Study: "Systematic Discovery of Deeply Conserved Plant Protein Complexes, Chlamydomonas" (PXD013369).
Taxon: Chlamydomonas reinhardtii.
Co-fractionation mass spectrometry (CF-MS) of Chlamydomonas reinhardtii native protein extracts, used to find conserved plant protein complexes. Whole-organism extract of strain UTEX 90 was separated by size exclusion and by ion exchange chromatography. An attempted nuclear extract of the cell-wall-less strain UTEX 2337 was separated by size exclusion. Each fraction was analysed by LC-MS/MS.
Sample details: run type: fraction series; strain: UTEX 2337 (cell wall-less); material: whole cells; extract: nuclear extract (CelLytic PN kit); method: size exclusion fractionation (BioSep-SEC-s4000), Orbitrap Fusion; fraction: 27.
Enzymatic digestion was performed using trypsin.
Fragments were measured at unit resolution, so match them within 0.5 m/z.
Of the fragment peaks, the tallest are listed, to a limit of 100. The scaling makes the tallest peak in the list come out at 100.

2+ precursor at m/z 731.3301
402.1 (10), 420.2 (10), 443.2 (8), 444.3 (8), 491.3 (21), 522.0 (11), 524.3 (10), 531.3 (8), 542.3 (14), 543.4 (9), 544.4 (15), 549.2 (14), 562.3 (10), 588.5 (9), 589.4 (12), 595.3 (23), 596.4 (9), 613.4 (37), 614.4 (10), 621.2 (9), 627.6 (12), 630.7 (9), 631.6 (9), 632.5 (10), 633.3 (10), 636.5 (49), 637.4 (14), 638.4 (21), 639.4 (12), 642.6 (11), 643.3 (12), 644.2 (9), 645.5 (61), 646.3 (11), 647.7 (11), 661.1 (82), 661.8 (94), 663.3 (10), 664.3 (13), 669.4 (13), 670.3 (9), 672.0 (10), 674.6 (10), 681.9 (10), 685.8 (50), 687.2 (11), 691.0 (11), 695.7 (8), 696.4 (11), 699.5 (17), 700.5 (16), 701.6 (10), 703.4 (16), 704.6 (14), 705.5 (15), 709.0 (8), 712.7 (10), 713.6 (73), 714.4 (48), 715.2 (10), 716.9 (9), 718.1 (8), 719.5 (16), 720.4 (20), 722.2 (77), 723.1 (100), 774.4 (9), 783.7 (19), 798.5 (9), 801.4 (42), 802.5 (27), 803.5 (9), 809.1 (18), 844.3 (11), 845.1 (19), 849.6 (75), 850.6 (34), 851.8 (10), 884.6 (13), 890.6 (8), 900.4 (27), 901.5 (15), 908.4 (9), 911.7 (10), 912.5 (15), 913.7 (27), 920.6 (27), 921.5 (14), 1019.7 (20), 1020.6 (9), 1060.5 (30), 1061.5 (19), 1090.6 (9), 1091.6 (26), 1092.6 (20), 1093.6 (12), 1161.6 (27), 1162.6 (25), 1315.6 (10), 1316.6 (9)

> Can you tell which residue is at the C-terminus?
Lysine (K).

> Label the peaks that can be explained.
y3 +C[+57.0215]LK: 420.2
y4 +A: 491.3
y5 +M[+15.9949]: 638.4
y6 +Y: 801.4
y7 +V: 900.4
y8 +C[+57.0215]: 1060.5
y9 +T: 1161.6
y10(2+) +Q: 645.5
b5: 562.3
b11: 1315.6
b6-H2O: 643.3
precursor-H2O(2+): 722.2
y6 isotope: 802.5
y7 isotope: 901.5
y8 isotope: 1061.5
b11 isotope: 1316.6

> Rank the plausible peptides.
{"TAQTC[+57.0215]VYM[+15.9949]AC[+57.0215]LK": "secure, 99%"}

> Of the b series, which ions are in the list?
b5 and b11.

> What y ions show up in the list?
y3, y4, y5, y6, y7, y8, y9 and y10.

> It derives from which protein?
Uncharacterized protein (CHLRE_02g087600v5, A0A2K3E133), residues 384 to 395.

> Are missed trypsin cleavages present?
Missed sites: 0.